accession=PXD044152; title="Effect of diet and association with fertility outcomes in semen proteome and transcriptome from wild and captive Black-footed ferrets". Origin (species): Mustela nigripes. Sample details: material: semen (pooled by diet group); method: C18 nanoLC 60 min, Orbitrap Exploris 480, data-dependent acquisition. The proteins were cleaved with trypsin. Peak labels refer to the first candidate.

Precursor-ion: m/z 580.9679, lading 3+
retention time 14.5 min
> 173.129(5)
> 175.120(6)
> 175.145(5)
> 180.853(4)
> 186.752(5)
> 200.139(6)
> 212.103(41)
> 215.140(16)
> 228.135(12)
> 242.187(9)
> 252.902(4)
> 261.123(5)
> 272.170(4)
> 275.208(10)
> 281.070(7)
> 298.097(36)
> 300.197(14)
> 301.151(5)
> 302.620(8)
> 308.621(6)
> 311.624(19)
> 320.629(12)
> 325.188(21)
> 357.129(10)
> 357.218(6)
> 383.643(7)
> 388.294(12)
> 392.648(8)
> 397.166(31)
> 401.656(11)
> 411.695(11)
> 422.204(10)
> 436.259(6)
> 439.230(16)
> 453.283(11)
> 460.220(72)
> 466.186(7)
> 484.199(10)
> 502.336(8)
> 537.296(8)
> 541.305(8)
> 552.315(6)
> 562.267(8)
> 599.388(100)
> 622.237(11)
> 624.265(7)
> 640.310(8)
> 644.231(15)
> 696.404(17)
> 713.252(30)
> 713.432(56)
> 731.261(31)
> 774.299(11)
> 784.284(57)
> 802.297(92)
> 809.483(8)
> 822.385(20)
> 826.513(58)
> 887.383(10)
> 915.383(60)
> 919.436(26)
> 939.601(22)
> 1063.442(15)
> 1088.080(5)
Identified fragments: 275.208 y2, 388.294 y3, 502.336 y4, 599.388 y5, 300.197 y5(2+), 713.432 y6, 357.218 y6(2+), 826.513 y7, 939.601 y8, 298.097 b2, 397.166 b3, 484.199 b4, 644.231 b5, 731.261 b6, 802.297 b7, 401.656 b7(2+), 915.383 b8, 696.404 y6-NH3, 809.483 y7-NH3, 466.186 b4-H2O, 713.252 b6-H2O, 357.129 b6-H2O(2+), 784.284 b7-H2O, 392.648 b7-H2O(2+), 774.299 a7, 887.383 a8, 200.139 internal-LN-CO, 212.103 internal-NP, 228.135 internal-LN, 242.187 internal-LK, 325.188 internal-LNP, 439.230 internal-LNPN, 453.283 internal-PNLK
Best hit: C[+57.0215]HVSC[+57.0215]SALLNPNLKK
Est. probability: 0.99
Modifications: carbamidomethylation on C1 and carbamidomethylation on C5
Formula: C73H125N23O22S2
Theoretical neutral mass: 1739.8811 Da
Intensity explained: 71%
From protein: Lysozyme-like protein 4 isoform X1 (LYZL4, A0A8U0SWC1)
Residues: 125-139
Neutral mass: 1739.882 Da